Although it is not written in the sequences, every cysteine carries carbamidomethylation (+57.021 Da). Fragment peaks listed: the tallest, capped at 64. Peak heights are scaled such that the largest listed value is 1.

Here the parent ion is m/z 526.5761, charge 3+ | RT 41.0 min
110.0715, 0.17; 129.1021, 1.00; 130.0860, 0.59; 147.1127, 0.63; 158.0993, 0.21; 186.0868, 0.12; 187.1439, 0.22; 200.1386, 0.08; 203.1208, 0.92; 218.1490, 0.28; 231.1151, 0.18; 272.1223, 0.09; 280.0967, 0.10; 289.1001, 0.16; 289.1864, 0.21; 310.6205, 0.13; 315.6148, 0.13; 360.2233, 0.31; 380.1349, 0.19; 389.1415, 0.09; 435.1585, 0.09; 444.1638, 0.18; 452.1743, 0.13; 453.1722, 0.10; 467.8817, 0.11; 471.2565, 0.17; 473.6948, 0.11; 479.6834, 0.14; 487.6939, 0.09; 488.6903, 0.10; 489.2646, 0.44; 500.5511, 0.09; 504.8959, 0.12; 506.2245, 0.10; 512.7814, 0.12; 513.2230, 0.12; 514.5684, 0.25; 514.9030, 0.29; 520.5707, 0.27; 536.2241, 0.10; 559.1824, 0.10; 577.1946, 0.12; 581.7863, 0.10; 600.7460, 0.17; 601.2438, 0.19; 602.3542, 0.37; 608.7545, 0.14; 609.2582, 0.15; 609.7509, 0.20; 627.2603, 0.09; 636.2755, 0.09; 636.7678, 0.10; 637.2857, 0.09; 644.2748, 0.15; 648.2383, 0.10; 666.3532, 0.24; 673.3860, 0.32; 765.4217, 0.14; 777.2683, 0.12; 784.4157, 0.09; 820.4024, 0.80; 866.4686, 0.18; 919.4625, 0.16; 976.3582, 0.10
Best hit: M[Oxidation]DEGEGAANVIDAAAK (prob. 90%)
Monoisotopic mass: 1576.7039 Da
Cleavages seen: 5 of 15
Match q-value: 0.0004
Source protein: Nucleoside permease (BATR1942_13910, A0ABM5M0M5)
Residues: 229-244
Organism: Bacillus atrophaeus
Precursor neutral mass: 1576.706 Da
Explained peaks: 147.11 = y1, 218.15 = y2, 289.19 = y3, 360.22 = y4, 777.27 = b8, 129.10 = y1-H2O, 130.09 = y1-NH3, 200.14 = y2-H2O, 784.42 = y8-NH3, 520.57 = precursor-H2O^3

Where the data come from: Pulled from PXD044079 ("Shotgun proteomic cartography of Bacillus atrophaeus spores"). Taxonomy: Bacillus atrophaeus ATCC 9372. Recorded for this sample: strain: ATCC 9372; material: spores; extract: SDS-PAGE single band, trypsin digest. The enzyme used for digestion was trypsin. Analysis was carried out on Q Exactive HF.